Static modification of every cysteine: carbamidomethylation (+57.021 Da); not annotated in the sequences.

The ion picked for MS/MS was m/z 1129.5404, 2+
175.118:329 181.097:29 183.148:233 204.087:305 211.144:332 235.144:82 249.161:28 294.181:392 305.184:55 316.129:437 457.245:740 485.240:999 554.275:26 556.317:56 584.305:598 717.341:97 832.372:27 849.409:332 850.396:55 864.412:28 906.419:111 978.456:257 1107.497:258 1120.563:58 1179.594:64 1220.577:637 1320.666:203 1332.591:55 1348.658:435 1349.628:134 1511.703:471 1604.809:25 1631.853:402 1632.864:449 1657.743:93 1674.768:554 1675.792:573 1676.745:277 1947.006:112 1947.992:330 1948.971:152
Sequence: (-17.03)-QPIYVYYQLENFYQNHR
How sure: 99%
Also possible: none
Modifications: cyclisation to pyroglutamate on the N-terminus; Formula: C107H144N26O29; Precursor mass error: +3.1 ppm; Matched intensity: 57%; Bonds covered: 10 of 16; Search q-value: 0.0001; Order not fixed by the main ion series: Q1-Y4, Y7-Q8, Q14-H16
Peak annotations: 175.118 is y_1 | 554.275 is y_4 | 717.341 is y_5 | 864.412 is y_6 | 978.456 is y_7 | 1107.497 is y_8 | 1220.577 is y_9 | 1511.703 is y_11 | 1674.768 is y_12 | 485.240 is b_4 | 584.305 is b_5 | 1657.743 is y_12-NH3 | 181.097 is a_2 | 294.181 is a_3 | 457.245 is a_4 | 556.317 is a_5 | 183.148 is internal PI-CO | 211.144 is internal PI

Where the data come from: The analysed material came from Arabidopsis thaliana. The sample: strain: Col-0; material: roots; treatment: naphthyl acetic acid; dose: 5 µM; time: 3 days after treatment (17 days growth); medium: 0.3x Murashige and Skoog, 1% sucrose, liquid; extract: anti-GFP co-immunoprecipitation of crosslinked microsomes. The sample was digested using trypsin. The spectra were recorded on Q Exactive.